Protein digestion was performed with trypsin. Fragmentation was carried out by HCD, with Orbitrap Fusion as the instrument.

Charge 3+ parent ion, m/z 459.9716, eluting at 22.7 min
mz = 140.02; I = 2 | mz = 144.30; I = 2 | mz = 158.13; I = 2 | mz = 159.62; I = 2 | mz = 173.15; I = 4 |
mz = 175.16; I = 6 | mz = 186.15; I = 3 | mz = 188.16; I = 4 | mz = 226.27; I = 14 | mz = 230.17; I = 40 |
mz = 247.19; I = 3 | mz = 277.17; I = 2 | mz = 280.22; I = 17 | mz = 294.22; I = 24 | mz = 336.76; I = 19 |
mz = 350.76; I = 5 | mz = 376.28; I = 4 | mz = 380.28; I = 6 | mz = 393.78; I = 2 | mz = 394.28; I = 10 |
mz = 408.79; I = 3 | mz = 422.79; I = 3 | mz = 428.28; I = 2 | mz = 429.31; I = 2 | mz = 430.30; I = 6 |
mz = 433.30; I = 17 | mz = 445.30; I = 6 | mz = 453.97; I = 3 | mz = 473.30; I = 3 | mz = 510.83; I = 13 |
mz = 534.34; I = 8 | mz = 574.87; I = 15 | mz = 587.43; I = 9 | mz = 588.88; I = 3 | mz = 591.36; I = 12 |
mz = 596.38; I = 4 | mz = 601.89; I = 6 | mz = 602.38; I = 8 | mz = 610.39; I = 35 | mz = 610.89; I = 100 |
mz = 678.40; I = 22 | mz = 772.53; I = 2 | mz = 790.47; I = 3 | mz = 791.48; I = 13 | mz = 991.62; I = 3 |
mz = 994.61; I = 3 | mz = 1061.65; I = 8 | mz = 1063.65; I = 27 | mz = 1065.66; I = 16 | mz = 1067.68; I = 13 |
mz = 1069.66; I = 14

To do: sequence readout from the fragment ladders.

The precursor sits at m/z 459.9716 with charge 3+, so the neutral mass is 1376.893 Da.

The y ions, taken from the C-terminus, build up from water plus a proton (19.018):
y1 376.28: +357.26 = K(+229.16)
y2 433.30: +57.02 = G
y3 534.34: +101.04 = T
y4 591.36: +57.02 = G
y5 678.40: +87.04 = S
y6 791.48: +113.08 = L/I
MH+ minus the last y ion: 586.42 = K(+229.16) with the terminal +229.16

The matched peptide reads [TMT6plex]-K[TMT6plex]ISGTGK[TMT6plex] and has a calculated mass of 1376.896 Da. Caveat: nothing in these steps tells L from I.

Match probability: 99%
Identified fragments:
tag ion: 230.17
b1++: 294.22
b2++: 350.76
y1: 376.28
b3++: 394.28
b4++: 422.79
y2: 433.30
prec-H2O+++: 453.97
y3: 534.34
b1: 587.43
y4: 591.36
y5: 678.40
y6: 791.48